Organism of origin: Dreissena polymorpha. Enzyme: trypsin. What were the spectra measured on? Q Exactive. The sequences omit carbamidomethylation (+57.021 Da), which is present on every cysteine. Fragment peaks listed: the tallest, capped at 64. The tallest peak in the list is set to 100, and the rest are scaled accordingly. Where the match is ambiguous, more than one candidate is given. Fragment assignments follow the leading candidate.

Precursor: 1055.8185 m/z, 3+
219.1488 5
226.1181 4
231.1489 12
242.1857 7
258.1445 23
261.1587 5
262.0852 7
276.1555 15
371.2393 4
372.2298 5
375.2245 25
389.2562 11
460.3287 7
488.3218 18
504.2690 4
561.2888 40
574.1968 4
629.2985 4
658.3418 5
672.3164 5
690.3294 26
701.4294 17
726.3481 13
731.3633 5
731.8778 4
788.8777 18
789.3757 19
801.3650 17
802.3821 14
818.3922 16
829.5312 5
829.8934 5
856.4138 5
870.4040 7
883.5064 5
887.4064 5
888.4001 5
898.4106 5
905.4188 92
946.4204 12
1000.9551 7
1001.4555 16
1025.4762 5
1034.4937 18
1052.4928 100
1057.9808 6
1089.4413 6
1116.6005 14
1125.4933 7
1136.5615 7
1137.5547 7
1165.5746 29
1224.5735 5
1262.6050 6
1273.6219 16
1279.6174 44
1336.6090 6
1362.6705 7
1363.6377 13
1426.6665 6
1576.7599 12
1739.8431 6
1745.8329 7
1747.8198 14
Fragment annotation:
* 242.19 = b(2)
* 258.14 = y(2)-H2O
* 261.16 = int(LF)
* 262.09 = int(M(ox)N)
* 276.16 = y(2)
* 371.24 = b(3)-H2O
* 372.23 = b(3)-NH3
* 375.22 = y(3)
* 389.26 = b(3)
* 460.33 = a(4)
* 488.32 = b(4)
* 504.27 = y(4)
* 561.29 = y(5)
* 672.32 = y(6)-H2O
* 690.33 = y(6)
* 701.43 = b(7)
* 731.36 = b(14)++
* 788.88 = b(15)++
* 789.38 = b(15)++ 13C
* 801.37 = y(7)-NH3
* 818.39 = y(7)
* 829.53 = b(8)
* 870.40 = b(16)++
* 887.41 = y(8)-H2O
* 888.40 = y(8)-NH3
* 905.42 = y(8)
* 1000.96 = b(18)++
* 1001.46 = b(18)++ 13C
* 1034.49 = y(9)-H2O
* 1052.49 = y(9)
* 1116.60 = b(11)
* 1165.57 = y(10)
* 1262.61 = y(11)-NH3
* 1279.62 = y(11)
* 1426.67 = y(12)
* 1576.76 = b(15)
* 1739.84 = b(16)
Top hit: KLFVGGVKDGDTEDDYM(ox)NLFSQEGEVEK - 0.90
Mass error: -5.0 ppm
Explained intensity: 77%
Bonds covered: 19 of 27
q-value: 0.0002
From protein: RRM domain-containing protein (DPMN_153994, A0A9D4J5B4)
Position in protein: 107-134
Taxon: Dreissena polymorpha
Observed mass: 3164.434 Da